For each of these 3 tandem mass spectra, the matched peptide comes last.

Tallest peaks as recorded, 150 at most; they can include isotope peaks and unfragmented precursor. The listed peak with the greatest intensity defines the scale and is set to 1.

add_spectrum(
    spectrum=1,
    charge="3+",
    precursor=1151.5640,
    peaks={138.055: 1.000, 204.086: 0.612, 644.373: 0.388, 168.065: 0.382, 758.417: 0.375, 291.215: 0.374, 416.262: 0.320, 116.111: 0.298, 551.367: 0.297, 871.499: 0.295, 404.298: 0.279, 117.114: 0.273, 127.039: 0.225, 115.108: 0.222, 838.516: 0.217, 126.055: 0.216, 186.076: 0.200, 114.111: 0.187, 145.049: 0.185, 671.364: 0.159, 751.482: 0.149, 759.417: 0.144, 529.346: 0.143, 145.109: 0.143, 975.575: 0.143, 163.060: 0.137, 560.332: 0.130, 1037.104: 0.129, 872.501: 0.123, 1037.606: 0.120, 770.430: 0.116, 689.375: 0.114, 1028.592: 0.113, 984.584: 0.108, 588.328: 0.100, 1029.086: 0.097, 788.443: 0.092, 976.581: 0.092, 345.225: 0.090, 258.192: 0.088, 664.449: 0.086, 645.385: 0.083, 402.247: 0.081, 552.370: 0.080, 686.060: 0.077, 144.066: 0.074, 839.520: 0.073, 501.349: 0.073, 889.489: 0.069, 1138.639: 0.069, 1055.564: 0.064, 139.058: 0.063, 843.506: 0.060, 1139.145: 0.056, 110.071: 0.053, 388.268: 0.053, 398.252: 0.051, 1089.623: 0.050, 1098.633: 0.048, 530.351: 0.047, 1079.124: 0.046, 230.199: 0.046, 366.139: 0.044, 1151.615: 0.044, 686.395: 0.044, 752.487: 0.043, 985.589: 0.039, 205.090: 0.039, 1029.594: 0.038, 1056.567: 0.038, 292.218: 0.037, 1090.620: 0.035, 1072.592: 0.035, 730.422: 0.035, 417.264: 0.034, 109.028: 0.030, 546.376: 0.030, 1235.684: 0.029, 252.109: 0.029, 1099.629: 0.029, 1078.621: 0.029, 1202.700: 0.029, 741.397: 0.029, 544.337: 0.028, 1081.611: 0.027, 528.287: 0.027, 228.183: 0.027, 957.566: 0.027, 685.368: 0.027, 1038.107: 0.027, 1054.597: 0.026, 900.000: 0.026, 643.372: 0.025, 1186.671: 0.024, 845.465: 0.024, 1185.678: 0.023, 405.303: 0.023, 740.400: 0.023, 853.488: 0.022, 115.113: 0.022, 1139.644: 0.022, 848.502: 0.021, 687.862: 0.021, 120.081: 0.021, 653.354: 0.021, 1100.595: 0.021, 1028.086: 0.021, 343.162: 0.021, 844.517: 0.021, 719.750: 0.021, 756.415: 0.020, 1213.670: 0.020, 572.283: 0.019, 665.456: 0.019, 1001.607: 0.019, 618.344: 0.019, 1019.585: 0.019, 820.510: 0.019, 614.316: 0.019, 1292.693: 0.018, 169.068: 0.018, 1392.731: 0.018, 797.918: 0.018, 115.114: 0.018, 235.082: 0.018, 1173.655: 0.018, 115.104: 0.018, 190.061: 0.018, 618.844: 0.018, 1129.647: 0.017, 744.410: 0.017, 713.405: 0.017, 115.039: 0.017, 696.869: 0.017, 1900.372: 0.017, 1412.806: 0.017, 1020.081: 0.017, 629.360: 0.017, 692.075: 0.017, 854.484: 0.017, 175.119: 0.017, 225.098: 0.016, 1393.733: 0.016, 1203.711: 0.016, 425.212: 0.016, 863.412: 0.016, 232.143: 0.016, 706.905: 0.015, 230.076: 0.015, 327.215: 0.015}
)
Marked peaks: 291.22 [y1] | 404.30 [y2] | 551.37 [y3] | 664.45 [y4] | 751.48 [y5] | 838.52 [y6] | 975.58 [y7] | 1089.62 [y8] | 1202.70 [y9] | 258.19 [b1] | 345.23 [b2] | 416.26 [b3] | 529.35 [b4] | 644.37 [b5] | 758.42 [b6] | 871.50 [b7] | 984.58 [b8] | 1098.63 [b9] | 1235.68 [b10] | 618.34 [b10^2] | 820.51 [y6-H2O] | 957.57 [y7-H2O] | 1072.59 [y8-NH3] | 1185.68 [y9-NH3] | 1412.81 [y11-NH3] | 900.00 [y15-NH3^2] | 398.25 [b3-H2O] | 740.40 [b6-H2O] | 853.49 [b7-H2O] | 653.35 [b11-NH3^2] | 1392.73 [b12-NH3] | 696.87 [b12-NH3^2] | 230.20 [a1] | 388.27 [a3] | 501.35 [a4] | 730.42 [a6] | 843.51 [a7] | 138.06 [oxonium HexNAc fragment] | 144.07 [oxonium HexNAc fragment] | 168.07 [oxonium HexNAc-2H2O] | 186.08 [oxonium HexNAc-H2O] | 204.09 [oxonium HexNAc] | 366.14 [oxonium HexHexNAc] | 1037.10 [Y0^2] | 1138.64 [Y1^2] | 225.10 [int. HS] | 230.08 [int. DN] | 252.11 [int. NH] | 343.16 [int. LDN] | 425.21 [int. HSSI] | 110.07 [imm H] | 120.08 [imm F] | 145.11 [intact tag] | 114.11 [tag reporter] | 115.10 [tag reporter] | 115.11 [tag reporter] | 115.11 [tag reporter] | 115.11 [tag reporter] | 116.11 [tag reporter] | 117.11 [tag reporter] | 139.06 [oxonium HexNAc fragment 13C] | 169.07 [oxonium HexNAc-2H2O 13C] | 205.09 [oxonium HexNAc 13C] | 292.22 [y1 13C] | 405.30 [y2 13C] | 417.26 [b3 13C] | 530.35 [b4 13C] | 552.37 [y3 13C] | 618.84 [b10^2 13C] | 665.46 [y4 13C] | 741.40 [b6-H2O 13C] | 752.49 [y5 13C] | 759.42 [b6 13C] | 839.52 [y6 13C] | 844.52 [a7 13C] | 854.48 [b7-H2O 13C] | 872.50 [b7 13C] | 976.58 [y7 13C] | 985.59 [b8 13C] | 1037.61 [Y0^2 13C] | 1038.11 [Y0^2 13C2] | 1090.62 [y8 13C] | 1099.63 [b9 13C] | 1139.15 [Y1^2 13C] | 1139.64 [Y1^2 13C2] | 1186.67 [y9-NH3 13C] | 1203.71 [y9 13C] | 1393.73 [b12-NH3 13C]
Candidates, best first: {"[iTRAQ4plex]-LSALDNLLN[Glycan:HexNAc2Hex6]HSSIFLK[iTRAQ4plex] selected as M+1": 0.90}
Mods: an iTRAQ 4-plex tag on the N-terminus, an N-glycan of composition HexNAc2Hex6 on N9 and an iTRAQ 4-plex tag on K16; Intensity explained: 75%; Source protein: Hypoxia up-regulated protein 1 (Hyou1, Q9JKR6); Protein's organism: Mus musculus

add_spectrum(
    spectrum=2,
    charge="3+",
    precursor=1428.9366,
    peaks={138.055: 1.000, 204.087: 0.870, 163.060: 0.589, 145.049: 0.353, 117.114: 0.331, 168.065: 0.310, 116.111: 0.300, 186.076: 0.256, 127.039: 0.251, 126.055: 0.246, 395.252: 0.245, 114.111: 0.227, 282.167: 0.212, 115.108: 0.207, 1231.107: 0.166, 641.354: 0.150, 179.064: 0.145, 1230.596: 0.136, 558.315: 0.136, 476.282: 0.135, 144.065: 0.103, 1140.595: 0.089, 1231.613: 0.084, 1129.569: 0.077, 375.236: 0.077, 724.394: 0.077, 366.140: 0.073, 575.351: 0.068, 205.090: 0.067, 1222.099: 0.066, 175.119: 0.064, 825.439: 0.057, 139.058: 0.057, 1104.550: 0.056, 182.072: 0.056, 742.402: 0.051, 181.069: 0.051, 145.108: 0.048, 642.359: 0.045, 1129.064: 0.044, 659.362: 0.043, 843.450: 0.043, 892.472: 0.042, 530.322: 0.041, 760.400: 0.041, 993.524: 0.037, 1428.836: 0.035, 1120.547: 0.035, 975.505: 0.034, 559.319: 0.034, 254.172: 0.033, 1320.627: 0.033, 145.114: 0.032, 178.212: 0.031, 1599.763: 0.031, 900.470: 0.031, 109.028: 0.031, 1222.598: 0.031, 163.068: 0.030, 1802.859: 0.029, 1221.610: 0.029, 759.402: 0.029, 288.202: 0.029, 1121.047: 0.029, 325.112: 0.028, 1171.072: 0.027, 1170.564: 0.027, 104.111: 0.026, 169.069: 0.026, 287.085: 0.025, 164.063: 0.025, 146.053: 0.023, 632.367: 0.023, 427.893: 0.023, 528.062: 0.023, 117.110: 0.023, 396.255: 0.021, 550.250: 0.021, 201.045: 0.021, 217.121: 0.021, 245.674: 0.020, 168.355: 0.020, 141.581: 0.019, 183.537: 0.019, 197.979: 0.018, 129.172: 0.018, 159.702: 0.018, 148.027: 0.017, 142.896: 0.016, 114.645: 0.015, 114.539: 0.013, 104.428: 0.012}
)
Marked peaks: 175.12 [y1] | 288.20 [y2] | 375.24 [y3] | 476.28 [y4] | 575.35 [y5] | 282.17 [b1] | 395.25 [b2] | 558.32 [b3] | 659.36 [b4] | 760.40 [b5] | 975.51 [b8] | 1104.55 [b9] | 1320.63 [b11] | 641.35 [b4-H2O] | 742.40 [b5-H2O] | 843.45 [b6-H2O] | 900.47 [b7-H2O] | 254.17 [a1] | 530.32 [a3] | 138.06 [oxonium HexNAc fragment] | 144.07 [oxonium HexNAc fragment] | 168.07 [oxonium HexNAc-2H2O] | 186.08 [oxonium HexNAc-H2O] | 204.09 [oxonium HexNAc] | 366.14 [oxonium HexHexNAc] | 1129.06 [Y0^2] | 1230.60 [Y1^2] | 145.11 [intact tag] | 114.11 [tag reporter] | 115.11 [tag reporter] | 116.11 [tag reporter] | 117.11 [tag reporter] | 117.11 [tag reporter] | 139.06 [oxonium HexNAc fragment 13C] | 169.07 [oxonium HexNAc-2H2O 13C] | 205.09 [oxonium HexNAc 13C] | 396.26 [b2 13C] | 559.32 [b3 13C] | 642.36 [b4-H2O 13C] | 1129.57 [Y0^2 13C] | 1231.11 [Y1^2 13C] | 1231.61 [Y1^2 13C2]
Candidates, best first: {"[iTRAQ4plex]-HLYTTTGGETDFTN[Glycan:HexNAc2Hex10]VTSLR selected as M+1": 0.90}
Mods: an iTRAQ 4-plex tag on the N-terminus and an N-glycan of composition HexNAc2Hex10 on N14; Intensity explained: 67%; Source protein: Sortilin (Sort1, Q6PHU5); Protein's organism: Mus musculus

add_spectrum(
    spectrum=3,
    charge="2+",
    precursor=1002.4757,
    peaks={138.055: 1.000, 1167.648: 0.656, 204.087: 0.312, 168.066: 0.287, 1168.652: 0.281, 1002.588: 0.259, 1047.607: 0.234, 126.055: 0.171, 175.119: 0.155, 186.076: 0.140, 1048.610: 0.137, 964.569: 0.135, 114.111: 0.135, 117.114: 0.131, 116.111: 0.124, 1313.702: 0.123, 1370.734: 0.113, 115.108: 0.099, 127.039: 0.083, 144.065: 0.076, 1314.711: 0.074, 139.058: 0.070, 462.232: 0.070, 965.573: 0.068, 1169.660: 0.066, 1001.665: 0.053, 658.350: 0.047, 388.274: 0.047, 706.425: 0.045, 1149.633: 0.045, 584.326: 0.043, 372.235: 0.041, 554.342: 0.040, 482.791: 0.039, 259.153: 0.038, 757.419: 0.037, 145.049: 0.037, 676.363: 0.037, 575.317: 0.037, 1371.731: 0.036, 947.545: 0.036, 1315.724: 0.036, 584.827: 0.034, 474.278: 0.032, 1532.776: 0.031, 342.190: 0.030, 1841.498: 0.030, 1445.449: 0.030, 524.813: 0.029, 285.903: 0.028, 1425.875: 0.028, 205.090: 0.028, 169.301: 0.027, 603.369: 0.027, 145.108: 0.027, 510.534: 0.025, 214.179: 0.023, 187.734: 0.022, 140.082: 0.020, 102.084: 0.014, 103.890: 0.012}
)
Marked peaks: 175.12 [y1] | 706.43 [y6] | 259.15 [b1] | 372.24 [b2] | 554.34 [b4-H2O] | 138.06 [oxonium HexNAc fragment] | 144.07 [oxonium HexNAc fragment] | 168.07 [oxonium HexNAc-2H2O] | 186.08 [oxonium HexNAc-H2O] | 204.09 [oxonium HexNAc] | 482.79 [Y0^2] | 584.33 [Y1^2] | 964.57 [Y0] | 1167.65 [Y1] | 1313.70 [Y1+Fuc] | 1370.73 [Y2] | 1532.78 [Y3] | 145.11 [intact tag] | 114.11 [tag reporter] | 115.11 [tag reporter] | 116.11 [tag reporter] | 117.11 [tag reporter] | 139.06 [oxonium HexNAc fragment 13C] | 205.09 [oxonium HexNAc 13C] | 584.83 [Y1^2 13C] | 965.57 [Y0 13C] | 1168.65 [Y1 13C] | 1169.66 [Y1 13C2] | 1314.71 [Y1+Fuc 13C] | 1315.72 [Y1+Fuc 13C2] | 1371.73 [Y2 13C]
Candidates, best first: {"[iTRAQ4plex]-N[Glycan:HexNAc2Hex3Fuc1]ITVFAR selected as M+1": 0.90}
Mods: an iTRAQ 4-plex tag on the N-terminus and an N-glycan of composition HexNAc2Hex3Fuc1 on N1; Intensity explained: 72%; Source protein: Predicted gene 1096 (Gm1096, A0ABA7IXB7); Protein's organism: Mus musculus

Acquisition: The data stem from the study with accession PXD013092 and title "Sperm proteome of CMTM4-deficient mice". Material from Mus musculus was analysed. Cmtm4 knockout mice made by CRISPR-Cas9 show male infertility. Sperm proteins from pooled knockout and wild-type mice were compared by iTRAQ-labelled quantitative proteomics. Sample conditions: material: sperm; itraq mix: Cmtm4 knockout and wild type. Digestion of the proteins employed trypsin. The data come from Q Exactive.